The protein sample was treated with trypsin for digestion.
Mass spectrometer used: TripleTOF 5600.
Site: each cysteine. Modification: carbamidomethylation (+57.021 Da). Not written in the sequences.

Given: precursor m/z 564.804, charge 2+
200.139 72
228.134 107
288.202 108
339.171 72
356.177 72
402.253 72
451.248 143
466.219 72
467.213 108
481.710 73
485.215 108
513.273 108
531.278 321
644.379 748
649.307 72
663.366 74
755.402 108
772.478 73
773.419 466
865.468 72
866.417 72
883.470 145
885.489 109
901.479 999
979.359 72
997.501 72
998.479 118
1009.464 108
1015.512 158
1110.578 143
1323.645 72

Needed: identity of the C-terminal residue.
Arginine, symbol R.

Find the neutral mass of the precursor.
1127.593 Da, obtained as 2 × (m/z − 1.00728).

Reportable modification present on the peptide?
None to report.

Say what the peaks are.
a2+ 200.139 | b2+ 228.134 | y2+ 288.202 | b3-NH3+ 339.171 | y3+ 402.253 | y7++ 451.248 | y4-H2O+ 513.273 | y4+ 531.278 | y5+ 644.379 | y6-H2O+ 755.402 | y6+ 773.419 | y7-H2O+ 883.470 | y7+ 901.479 | y8-H2O+ 997.501 | y8-NH3+ 998.479 | y8+ 1015.512

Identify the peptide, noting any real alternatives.
LNQELENLR
Match confidence: 0.99

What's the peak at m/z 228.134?
The signal at m/z 228.134 corresponds to b2+, namely the first 2 residues (LN), charge 1+.